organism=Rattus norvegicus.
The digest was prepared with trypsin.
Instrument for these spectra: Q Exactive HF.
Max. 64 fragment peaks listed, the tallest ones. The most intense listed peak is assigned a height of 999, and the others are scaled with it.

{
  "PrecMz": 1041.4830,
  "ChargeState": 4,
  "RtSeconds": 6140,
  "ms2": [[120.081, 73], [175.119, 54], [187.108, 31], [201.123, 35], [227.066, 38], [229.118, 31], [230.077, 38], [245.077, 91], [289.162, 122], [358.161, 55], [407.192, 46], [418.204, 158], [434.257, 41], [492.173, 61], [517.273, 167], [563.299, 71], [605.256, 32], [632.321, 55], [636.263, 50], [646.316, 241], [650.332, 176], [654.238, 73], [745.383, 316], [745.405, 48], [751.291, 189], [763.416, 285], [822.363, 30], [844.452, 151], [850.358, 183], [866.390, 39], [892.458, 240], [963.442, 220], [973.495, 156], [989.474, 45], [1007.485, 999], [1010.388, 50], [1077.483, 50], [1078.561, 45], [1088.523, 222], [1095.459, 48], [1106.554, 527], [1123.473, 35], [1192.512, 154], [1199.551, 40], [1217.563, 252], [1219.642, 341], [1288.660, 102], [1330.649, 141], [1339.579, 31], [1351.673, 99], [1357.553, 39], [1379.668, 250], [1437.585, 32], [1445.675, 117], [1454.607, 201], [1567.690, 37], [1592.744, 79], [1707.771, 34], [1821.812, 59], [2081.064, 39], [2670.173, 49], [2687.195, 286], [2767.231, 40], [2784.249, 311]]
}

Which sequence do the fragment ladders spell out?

A precursor at m/z 1041.4830 with charge 4+ means a neutral mass of 4161.903 Da.

The y series goes from the C-terminus, and its starting value is water plus a proton (19.018):
y1 175.119: +156.101 = R
y2 289.162: +114.043 = N
y3 418.204: +129.042 = E
y4 517.273: +99.069 = V
y5 646.316: +129.043 = E
y6 745.383: +99.067 = V
y7 844.452: +99.069 = V
y8 973.495: +129.043 = E
y9 1088.523: +115.028 = D
y10 1217.563: +129.040 = E
y11 1330.649: +113.086 = L/I
y12 1445.675: +115.026 = D
y13 1592.744: +147.069 = F
y14 1707.771: +115.027 = D
y15 1821.812: +114.041 = N
y 2687.195: +865.383 = a stretch that the mass alone does not identify
y 2784.249: +97.054 = P
Last y ion to whole peptide (MH+): 1378.66 = a stretch that the mass alone does not identify

b series, N-terminal residue first, counted from a proton (1.007):
b1 434.257: +433.250 = E with the terminal +304.21
b2 563.299: +129.042 = E
b3 650.332: +87.033 = S
b4 763.416: +113.084 = L/I
b5 892.458: +129.042 = E
b6 1007.485: +115.027 = D
b7 1106.554: +99.069 = V
b8 1219.642: +113.088 = L/I
b9 1379.668: +160.026 = C(+57.02)

So far the sequence reads [+304.2071]-EESLEDVLC[+57.0215]P<865.383>NDFDLEDEVVEVENR, with masses in place of the unread parts. L is written for L/I.

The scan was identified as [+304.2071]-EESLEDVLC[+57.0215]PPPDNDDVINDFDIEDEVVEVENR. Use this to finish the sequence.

PPDNDDVI accounts for the 865.383 gap (calc. 865.382).
Whole peptide: calculated 4161.902 Da, measured 4161.903.

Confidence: 99%
Labelled peaks: 120.081 immonium F | 175.119 y1 | 201.123 internal-SL | 227.066 internal-ED-H2O | 229.118 internal-DI | 230.077 internal-DN | 245.077 internal-ED | 289.162 y2 | 358.161 internal-LED | 407.192 internal-PPPD | 418.204 y3 | 434.257 b1 | 492.173 internal-NDFD | 517.273 y4 | 563.299 b2 | 632.321 b3-H2O | 636.263 internal-PPPDND | 646.316 y5 | 650.332 b3 | 654.238 internal-PPDNDD | 745.383 y6 | 745.405 b4-H2O | 763.416 b4 | 844.452 y7 | 892.458 b5 | 973.495 y8 | 989.474 b6-H2O | 1007.485 b6 | 1078.561 a7 | 1088.523 y9 | 1106.554 b7 | 1199.551 y10-H2O | 1217.563 y10 | 1219.642 b8 | 1330.649 y11 | 1351.673 a9 | 1379.668 b9 | 1445.675 y12 | 1592.744 y13 | 1707.771 y14 | 1821.812 y15 | 2670.173 y23-NH3 | 2687.195 y23 | 2767.231 y24-NH3 | 2784.249 y24